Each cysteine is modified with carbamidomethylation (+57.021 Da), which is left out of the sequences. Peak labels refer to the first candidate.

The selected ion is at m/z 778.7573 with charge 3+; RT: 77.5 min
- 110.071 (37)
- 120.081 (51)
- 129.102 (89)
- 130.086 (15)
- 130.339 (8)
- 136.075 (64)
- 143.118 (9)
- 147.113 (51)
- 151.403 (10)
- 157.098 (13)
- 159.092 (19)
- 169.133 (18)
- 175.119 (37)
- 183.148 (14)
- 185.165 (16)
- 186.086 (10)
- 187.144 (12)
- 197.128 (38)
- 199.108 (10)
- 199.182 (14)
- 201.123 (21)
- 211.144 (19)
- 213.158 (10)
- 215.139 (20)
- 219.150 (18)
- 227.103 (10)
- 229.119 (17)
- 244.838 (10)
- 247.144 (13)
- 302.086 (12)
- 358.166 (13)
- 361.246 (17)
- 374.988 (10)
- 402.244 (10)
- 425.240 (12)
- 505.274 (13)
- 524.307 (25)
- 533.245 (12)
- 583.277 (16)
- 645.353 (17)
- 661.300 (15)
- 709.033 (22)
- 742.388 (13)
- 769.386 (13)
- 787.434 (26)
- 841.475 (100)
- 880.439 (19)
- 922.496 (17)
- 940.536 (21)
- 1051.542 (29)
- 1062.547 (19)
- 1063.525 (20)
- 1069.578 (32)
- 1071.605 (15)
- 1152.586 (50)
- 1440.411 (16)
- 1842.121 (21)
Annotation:
147.113  y1
361.246  y3
524.307  y4
922.496  y8
1051.542  y9
1152.586  y10
645.353  b7
841.475  b9
940.536  b10
1069.578  b11
129.102  y1-H2O
130.086  y1-NH3
211.144  b2-NH3
425.240  int. PVVE
136.075  Y immonium
Best candidate: KVGSSVSPVVELTENNGLYTLK
Confidence: 0.90
PTMs: none; Calculated mass: 2333.2478 Da; Matched intensity: 44%; Cleavages seen: 10 of 21; Measured neutral mass: 2333.250 Da; Order not fixed by the main ion series: K1-S7, P8-V9, N15-L18, T20-L21

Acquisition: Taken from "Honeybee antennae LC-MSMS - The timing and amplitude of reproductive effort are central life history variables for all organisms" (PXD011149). Taxonomy: Apis mellifera. Nurse bee antennae homogenized in liquid nitrogen, urea/thiourea/CHAPS lysis, trypsin digestion, high pH reversed-phase fractionation into 7 fractions; nano-LC-MS/MS on Q Exactive HF with EASY-nLC 1200; label-free quantification in PEAKS. Digestion was done with trypsin.